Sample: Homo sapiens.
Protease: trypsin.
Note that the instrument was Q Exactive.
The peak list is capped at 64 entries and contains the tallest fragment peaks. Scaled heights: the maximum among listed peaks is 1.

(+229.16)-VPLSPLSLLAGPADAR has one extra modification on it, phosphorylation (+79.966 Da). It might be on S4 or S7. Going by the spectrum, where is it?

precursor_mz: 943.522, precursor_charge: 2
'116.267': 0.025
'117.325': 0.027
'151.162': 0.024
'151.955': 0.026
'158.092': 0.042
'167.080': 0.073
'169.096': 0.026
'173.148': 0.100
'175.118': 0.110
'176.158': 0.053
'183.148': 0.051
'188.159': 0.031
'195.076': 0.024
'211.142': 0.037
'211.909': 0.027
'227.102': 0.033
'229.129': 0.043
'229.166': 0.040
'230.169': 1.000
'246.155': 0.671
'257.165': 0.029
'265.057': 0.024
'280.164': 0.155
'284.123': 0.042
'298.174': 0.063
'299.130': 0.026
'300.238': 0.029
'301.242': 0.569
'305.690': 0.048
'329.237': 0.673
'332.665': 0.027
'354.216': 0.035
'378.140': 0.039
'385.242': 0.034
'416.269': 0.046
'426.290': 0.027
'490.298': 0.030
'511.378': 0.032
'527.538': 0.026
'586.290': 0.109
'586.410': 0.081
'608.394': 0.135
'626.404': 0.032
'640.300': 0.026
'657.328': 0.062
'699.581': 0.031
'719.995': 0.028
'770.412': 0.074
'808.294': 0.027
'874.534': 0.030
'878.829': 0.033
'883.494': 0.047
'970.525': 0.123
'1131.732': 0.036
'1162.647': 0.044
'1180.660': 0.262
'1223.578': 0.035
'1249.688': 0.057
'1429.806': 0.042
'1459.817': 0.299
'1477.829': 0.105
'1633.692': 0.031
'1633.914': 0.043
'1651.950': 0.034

The modification is on S4: (+229.16)-VPLS(+79.97)PLSLLAGPADAR. On the basis of y(10) at 970.525 and y(12) at 1180.660, the site that fits is S4, not S7.

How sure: 0.99
Peak labels: 230.169 = cleaved tag | 329.237 = b(1) | 246.155 = y(2) | 301.242 = a(1) | 1459.817 = y(15)-H3PO4 | 1180.660 = y(12) | 280.164 = int. PLS-H2O | 608.394 = b(4)-H3PO4 | 970.525 = y(10) | 175.118 = y(1) | 586.290 = y(6) | 770.412 = y(8) | 298.174 = int. PLS | 657.328 = y(7) | 1249.688 = y(13)-H3PO4 | 183.148 = int. PL-CO | 883.494 = y(9) | 1162.647 = y(12)-H2O | 229.129 = y(2)-NH3 | 158.092 = y(1)-NH3 | 284.123 = int. PAD | 378.140 = int. PLS(+79.97) | 211.142 = int. PL | 1131.732 = b(9)-H3PO4 | 385.242 = int. SLLA | 511.378 = a(3) | 426.290 = b(2) | 640.300 = y(7)-NH3 | 169.096 = int. PA | 265.057 = int. S(+79.97)P